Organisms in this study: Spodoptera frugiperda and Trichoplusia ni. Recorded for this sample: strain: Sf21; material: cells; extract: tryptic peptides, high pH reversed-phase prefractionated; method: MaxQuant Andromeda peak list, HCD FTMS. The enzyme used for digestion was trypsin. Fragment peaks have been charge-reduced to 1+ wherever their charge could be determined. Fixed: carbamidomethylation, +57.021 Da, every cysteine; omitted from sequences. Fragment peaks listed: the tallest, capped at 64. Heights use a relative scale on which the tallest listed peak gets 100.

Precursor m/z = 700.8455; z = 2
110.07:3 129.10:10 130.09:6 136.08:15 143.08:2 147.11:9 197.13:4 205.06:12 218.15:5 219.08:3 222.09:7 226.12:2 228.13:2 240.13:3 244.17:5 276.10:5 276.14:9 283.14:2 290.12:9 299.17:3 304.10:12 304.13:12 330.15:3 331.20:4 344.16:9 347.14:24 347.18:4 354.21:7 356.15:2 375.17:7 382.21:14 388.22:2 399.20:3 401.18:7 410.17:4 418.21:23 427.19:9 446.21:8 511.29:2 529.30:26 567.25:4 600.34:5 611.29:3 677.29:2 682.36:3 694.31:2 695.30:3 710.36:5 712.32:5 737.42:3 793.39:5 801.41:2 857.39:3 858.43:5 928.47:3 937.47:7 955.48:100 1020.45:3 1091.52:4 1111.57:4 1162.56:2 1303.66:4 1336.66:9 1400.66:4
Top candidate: AAM(+15.99)GVPGSNAPTSPK
Confidence: almost certain, 99%
Chemical formula: C58H97N17O21S
Calculated monoisotopic mass: 1399.6766 Da
Matched intensity: 67%
Bond coverage: 11 of 14
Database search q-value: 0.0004
Peptide ends: one end was not made by the enzyme
Order taken from the database: S8-N9, P11-T12
What each peak is:
129.10: y1-H2O
130.09: y1-NH3
143.08: b2
147.11: y1
197.13: int. VP
205.06: int. M(+15.99)G
219.08: int. AM(+15.99)
226.12: b3-CH4SO
244.17: y2
276.10: int. AM(+15.99)G
283.14: b4-CH4SO
290.12: b3
304.13: int. M(+15.99)GV
331.20: y3
347.14: b4
375.17: int. AM(+15.99)GV
382.21: b5-CH4SO
401.18: int. M(+15.99)GVP
418.21: a5
427.19: int. PGSNA
446.21: b5
511.29: y5-H2O
529.30: y5
600.34: y6
801.41: y8
858.43: y9
937.47: y10-H2O
955.48: y10
1111.57: y12